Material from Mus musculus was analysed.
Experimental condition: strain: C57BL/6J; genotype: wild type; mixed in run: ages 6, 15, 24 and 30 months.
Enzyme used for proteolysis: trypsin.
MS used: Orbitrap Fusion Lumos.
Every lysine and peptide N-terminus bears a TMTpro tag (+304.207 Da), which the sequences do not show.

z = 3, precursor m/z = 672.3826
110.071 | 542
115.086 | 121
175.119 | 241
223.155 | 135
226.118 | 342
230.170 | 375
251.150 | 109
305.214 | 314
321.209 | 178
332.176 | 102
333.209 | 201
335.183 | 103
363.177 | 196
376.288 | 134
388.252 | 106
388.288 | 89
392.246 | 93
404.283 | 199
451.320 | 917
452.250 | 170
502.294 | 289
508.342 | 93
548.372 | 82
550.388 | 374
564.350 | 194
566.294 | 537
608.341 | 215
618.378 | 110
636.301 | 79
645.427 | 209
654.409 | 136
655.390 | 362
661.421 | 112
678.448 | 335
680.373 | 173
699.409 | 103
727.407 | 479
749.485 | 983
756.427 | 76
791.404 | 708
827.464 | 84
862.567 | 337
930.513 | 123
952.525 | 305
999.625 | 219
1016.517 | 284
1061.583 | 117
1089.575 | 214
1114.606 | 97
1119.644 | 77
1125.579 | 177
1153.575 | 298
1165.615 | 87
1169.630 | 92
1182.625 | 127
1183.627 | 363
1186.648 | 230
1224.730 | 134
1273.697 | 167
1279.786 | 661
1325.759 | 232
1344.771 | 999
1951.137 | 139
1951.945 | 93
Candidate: M[+15.9949]NPQPQHIAQVK (confidence 99%)
Modified residues: oxidation on M1
Formula: C76[13C]14H149N21[15N]4O24S
Error: -1.0 ppm
Protein match: Mast/stem cell growth factor receptor Kit (Kit, P05532)
Residues: 250-261
Order not shown by the fragments: P3-Q4
Fragment matches:
110.071 | 542 = H immonium
115.086 | 121 = ?
175.119 | 241 = ?
223.155 | 135 = ?
226.118 | 342 = ?
230.170 | 375 = ?
251.150 | 109 = ?
305.214 | 314 = tag ion
321.209 | 178 = ?
332.176 | 102 = ?
333.209 | 201 = ?
335.183 | 103 = ?
363.177 | 196 = internal PQH
376.288 | 134 = ?
388.252 | 106 = ?
388.288 | 89 = ?
392.246 | 93 = ?
404.283 | 199 = ?
451.320 | 917 = y1
452.250 | 170 = b1
502.294 | 289 = b2-CH4SO
508.342 | 93 = ?
548.372 | 82 = ?
550.388 | 374 = y2
564.350 | 194 = y7++
566.294 | 537 = b2
608.341 | 215 = ?
618.378 | 110 = ?
636.301 | 79 = ?
645.427 | 209 = ?
654.409 | 136 = ?
655.390 | 362 = ?
661.421 | 112 = y3-NH3
678.448 | 335 = y3
680.373 | 173 = ?
699.409 | 103 = ?
727.407 | 479 = b4-CH4SO
749.485 | 983 = y4
756.427 | 76 = ?
791.404 | 708 = b4
827.464 | 84 = ?
862.567 | 337 = y5
930.513 | 123 = ?
952.525 | 305 = ?
999.625 | 219 = y6
1016.517 | 284 = b6
1061.583 | 117 = ?
1089.575 | 214 = b7-CH4SO
1114.606 | 97 = ?
1119.644 | 77 = ?
1125.579 | 177 = a7
1153.575 | 298 = b7
1165.615 | 87 = ?
1169.630 | 92 = ?
1182.625 | 127 = ?
1183.627 | 363 = ?
1186.648 | 230 = ?
1224.730 | 134 = y8
1273.697 | 167 = b9-CH4SO
1279.786 | 661 = ?
1325.759 | 232 = ?
1344.771 | 999 = ?
1951.137 | 139 = ?
1951.945 | 93 = ?